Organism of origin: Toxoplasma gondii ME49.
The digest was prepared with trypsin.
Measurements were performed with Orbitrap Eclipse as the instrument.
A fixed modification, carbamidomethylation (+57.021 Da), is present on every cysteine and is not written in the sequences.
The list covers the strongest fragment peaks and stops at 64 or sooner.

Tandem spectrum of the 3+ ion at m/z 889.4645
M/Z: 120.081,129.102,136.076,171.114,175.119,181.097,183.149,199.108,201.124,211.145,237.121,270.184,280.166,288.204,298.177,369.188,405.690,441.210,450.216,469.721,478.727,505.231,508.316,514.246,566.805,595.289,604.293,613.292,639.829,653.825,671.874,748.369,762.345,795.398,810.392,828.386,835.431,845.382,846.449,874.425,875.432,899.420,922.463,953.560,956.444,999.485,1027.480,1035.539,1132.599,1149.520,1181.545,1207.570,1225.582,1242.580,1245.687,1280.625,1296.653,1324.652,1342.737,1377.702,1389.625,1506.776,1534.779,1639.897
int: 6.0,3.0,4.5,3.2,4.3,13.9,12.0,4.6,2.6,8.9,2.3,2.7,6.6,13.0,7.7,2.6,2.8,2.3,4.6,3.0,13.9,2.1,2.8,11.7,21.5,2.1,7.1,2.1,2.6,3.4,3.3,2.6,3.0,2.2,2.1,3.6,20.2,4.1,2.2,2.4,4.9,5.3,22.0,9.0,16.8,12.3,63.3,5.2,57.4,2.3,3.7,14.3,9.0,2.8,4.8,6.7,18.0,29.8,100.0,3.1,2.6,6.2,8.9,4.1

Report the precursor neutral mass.
From (m/z − 1.00728) × 3 we get 2665.372 Da.

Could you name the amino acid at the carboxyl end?
Arginine, R.

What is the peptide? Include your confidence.
RPDAETTGAGAPTVPLPLSPTSFDLR (99%)

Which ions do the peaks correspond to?
175.119 y1, 288.204 y2, 835.431 y7, 922.463 y8, 1035.539 y9, 1132.599 y10, 566.805 y10++, 1245.687 y11, 1342.737 y12, 671.874 y12++, 1639.897 y15, 369.188 b3, 828.386 b8, 899.420 b9, 450.216 b9++, 956.444 b10, 478.727 b10++, 1027.480 b11, 514.246 b11++, 1225.582 b13, 613.292 b13++, 1324.652 b14, 1534.779 b16, 405.690 b8-H2O++, 441.210 b9-H2O++, 469.721 b10-H2O++, 1207.570 b13-H2O, 604.293 b13-H2O++, 653.825 b14-H2O++, 999.485 a11, 1296.653 a14, 171.114 int PT-CO, 181.097 int PT-H2O, 183.149 int PL-CO, 199.108 int PT, 201.124 int TV, 211.145 int PL, 280.166 int PTV-H2O, 298.177 int PTV, 508.316 int PTVPL, 120.081 immonium F

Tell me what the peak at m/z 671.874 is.
m/z 671.874: y12++, the last 12 residues (PLPLSPTSFDLR), charge 2+.

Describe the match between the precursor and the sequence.
From the calculated m/z, 889.4643, an error of +0.2 ppm follows.

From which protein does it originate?
NLI interacting factor family phosphatase (TGME49_202550, S8F348), residues 355 to 380.